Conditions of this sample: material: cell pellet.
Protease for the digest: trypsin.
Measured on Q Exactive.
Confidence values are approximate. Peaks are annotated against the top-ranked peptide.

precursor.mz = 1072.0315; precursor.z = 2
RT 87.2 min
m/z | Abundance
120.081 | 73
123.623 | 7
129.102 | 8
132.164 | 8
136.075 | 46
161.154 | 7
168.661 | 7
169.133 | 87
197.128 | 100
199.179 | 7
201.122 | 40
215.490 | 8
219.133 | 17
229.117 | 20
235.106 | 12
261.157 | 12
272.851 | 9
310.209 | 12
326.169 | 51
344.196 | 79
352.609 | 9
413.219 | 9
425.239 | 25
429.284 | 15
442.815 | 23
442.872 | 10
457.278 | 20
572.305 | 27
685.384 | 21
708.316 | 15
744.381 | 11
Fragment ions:
m/z 219.133: y2
m/z 229.117: b2
m/z 326.169: b3
m/z 425.239: b4
m/z 572.305: b5
m/z 685.384: b6
m/z 201.122: a2
m/z 169.133: internal PV-CO
m/z 197.128: internal PV
m/z 235.106: internal YA
m/z 261.157: internal FL
m/z 310.209: internal LPV
m/z 344.196: internal PVF
m/z 457.278: internal LPVF
m/z 120.081: F immonium
m/z 136.075: Y immonium
Putative peptide: DLPVFLITDDKGNDFYASL
Estimated probability: 0.90
Also possible: none
Modified residues: none; Molecular formula: C99H147N21O32; Mass error: -1.7 ppm; Intensity explained: 81%; Bond coverage: 6 of 18; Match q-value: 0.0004; Precursor neutral mass: 2142.048 Da; Order taken from the database: D1-L2, I7-A17, S18-L19